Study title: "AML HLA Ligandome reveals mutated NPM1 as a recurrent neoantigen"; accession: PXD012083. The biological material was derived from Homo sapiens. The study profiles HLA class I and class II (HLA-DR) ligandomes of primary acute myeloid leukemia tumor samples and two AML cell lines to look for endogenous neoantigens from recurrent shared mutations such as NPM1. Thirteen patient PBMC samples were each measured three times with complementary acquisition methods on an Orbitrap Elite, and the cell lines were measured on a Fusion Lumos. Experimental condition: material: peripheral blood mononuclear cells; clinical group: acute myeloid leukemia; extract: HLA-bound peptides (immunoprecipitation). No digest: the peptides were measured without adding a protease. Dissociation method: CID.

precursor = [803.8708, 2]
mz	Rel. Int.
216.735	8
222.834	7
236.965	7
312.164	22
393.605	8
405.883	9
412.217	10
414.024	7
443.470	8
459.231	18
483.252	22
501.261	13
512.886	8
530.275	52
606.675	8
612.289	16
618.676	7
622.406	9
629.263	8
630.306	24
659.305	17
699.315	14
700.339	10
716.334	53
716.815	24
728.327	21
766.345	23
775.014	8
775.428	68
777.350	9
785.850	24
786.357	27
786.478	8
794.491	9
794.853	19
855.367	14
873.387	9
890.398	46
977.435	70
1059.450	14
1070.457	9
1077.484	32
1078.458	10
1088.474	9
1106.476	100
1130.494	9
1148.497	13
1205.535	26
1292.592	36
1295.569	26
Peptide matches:
* SGVASVESSSGEAFHVG, 0.99
Modifications: none
Calculated mass: 1605.7271 Da
Matched intensity: 72%
Bond coverage: 12 of 16
Residues the ladder does not order: S1-A4
Annotation: y3+ 312.164; y4+ 459.231; b6-H2O+ 483.252; b6+ 501.261; y5+ 530.275; b7-H2O+ 612.289; b7+ 630.306; y6+ 659.305; b8-H2O+ 699.315; y7+ 716.334; b15++ 716.815; b16++ 766.345; b9-H2O+ 786.357; p-H2O++ 794.853; b10-H2O+ 873.387; y9+ 890.398; y10+ 977.435; b12-H2O+ 1059.450; b12+ 1077.484; y11-H2O+ 1088.474; y11+ 1106.476; b13-H2O+ 1130.494; b13+ 1148.497; y12+ 1205.535; y13+ 1292.592; b14+ 1295.569